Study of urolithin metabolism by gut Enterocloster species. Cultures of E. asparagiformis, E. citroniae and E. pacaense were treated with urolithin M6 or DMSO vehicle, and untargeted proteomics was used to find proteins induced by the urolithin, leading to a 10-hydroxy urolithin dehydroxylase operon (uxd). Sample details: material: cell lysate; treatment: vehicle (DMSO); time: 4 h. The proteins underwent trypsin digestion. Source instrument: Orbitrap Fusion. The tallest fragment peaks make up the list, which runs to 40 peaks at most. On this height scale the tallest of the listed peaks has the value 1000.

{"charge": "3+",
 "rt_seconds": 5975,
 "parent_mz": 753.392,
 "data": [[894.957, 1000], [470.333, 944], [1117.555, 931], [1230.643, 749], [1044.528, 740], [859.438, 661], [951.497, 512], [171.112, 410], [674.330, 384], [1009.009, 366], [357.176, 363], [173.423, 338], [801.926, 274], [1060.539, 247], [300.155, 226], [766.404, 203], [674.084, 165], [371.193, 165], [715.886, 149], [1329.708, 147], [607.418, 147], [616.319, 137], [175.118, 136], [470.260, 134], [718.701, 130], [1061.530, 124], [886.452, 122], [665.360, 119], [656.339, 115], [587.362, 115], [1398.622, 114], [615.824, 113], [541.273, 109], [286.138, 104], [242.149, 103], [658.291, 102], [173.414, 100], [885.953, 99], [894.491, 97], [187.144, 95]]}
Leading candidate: AVADLADATTVIGGGDSVNAVK[Carboxymethyl]R (doubtful)
Precursor neutral mass: 2257.154 Da
Marked peaks: 171.112 b(2), 175.118 y(1), 242.149 b(3), 286.138 internal-VAD, 300.155 internal-ADL, 357.176 b(4), 371.193 internal-ADLA, 470.260 b(5), 615.824 y(12)^2, 665.360 y(13)^2, 715.886 y(14)^2, 766.404 y(15)^2, 801.926 y(16)^2, 859.438 y(17)^2, 885.953 y(18)-H2O^2, 886.452 y(18)-NH3^2, 894.957 y(18)^2, 951.497 y(19)^2, 1009.009 y(20)^2, 1044.528 y(21)^2, 1060.539 y(10), 1117.555 y(11), 1230.643 y(12), 1329.708 y(13)